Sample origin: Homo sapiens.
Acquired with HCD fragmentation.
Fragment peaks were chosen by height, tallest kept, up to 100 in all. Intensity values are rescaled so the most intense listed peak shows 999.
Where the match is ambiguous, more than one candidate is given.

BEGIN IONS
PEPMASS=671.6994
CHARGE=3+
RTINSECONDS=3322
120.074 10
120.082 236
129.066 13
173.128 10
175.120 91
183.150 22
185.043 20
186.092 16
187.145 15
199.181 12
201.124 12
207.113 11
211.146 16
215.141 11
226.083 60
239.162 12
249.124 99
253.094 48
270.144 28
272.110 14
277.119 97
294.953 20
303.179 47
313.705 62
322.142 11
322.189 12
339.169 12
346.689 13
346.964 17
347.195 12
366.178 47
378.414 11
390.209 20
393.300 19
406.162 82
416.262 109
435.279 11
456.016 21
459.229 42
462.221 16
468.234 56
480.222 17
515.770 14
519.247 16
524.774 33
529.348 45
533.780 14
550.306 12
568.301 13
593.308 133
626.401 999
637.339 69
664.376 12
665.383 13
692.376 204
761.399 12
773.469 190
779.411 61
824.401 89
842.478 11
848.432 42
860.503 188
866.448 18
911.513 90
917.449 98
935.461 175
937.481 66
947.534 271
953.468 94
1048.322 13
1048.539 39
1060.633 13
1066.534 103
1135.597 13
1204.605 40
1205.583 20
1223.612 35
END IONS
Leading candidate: DHINLVSSSLSSFPILQR
Estimated confidence: 99%
Next best: none
Chemical formula: C89H145N25O28
Monoisotopic mass: 2012.0691 Da
Error: +3.6 ppm
Explained intensity: 70%
Bond coverage: 16 of 17
Source protein: Leucine-rich repeat-containing protein 49 (LRRC49, Q8IUZ0)
Protein's organism: Homo sapiens
Observed mass: 2012.076 Da
Stretches of unproven order: D1-H2
Assigned peaks: immonium F 120.08; SL-CO internal 173.13; y1 175.12; PI-CO internal 183.15; SL internal 201.12; PI internal 211.15; b2 253.09; y2 303.18; y5 2+ 313.71; SSF internal 322.14; b6 2+ 346.69; b3 366.18; b7 2+ 390.21; y3 416.26; b9-H2O 2+ 468.23; b4 480.22; b10-H2O 2+ 524.77; y4 529.35; b10 2+ 533.78; b5 593.31; y5 626.40; a6 664.38; b6 692.38; b7-H2O 761.40; y6 773.47; b7 779.41; b8-H2O 848.43; y7 860.50; b8 866.45; b9-H2O 935.46; y8 947.53; b9 953.47; b10-H2O 1048.54